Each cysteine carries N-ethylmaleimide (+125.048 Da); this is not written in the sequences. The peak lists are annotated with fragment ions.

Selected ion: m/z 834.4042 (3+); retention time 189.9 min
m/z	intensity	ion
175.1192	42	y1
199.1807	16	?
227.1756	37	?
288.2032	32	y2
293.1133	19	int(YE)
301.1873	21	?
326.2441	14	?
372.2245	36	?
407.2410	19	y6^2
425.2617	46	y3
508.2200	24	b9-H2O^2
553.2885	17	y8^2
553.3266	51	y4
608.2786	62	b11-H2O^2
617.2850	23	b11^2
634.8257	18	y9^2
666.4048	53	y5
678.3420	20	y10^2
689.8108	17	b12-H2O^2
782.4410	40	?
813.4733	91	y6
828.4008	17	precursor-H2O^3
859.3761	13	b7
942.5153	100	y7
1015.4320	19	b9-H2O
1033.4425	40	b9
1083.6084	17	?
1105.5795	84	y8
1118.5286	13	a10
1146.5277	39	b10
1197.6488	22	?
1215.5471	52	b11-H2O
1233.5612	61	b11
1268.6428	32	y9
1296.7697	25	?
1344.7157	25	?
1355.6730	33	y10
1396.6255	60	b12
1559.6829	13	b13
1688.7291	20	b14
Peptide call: [+42.0106]-LTDDRSESSLSYYEFLQHIR
Certainty: 40%

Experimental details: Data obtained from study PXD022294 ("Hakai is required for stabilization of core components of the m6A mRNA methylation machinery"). This one is from Drosophila melanogaster. Recorded for this sample: strain: S2R+; material: cells; genotype: control knockdown (lacZ dsRNA). Digestion: trypsin. The instrument in this experiment was Q Exactive Plus; ions were fragmented by HCD.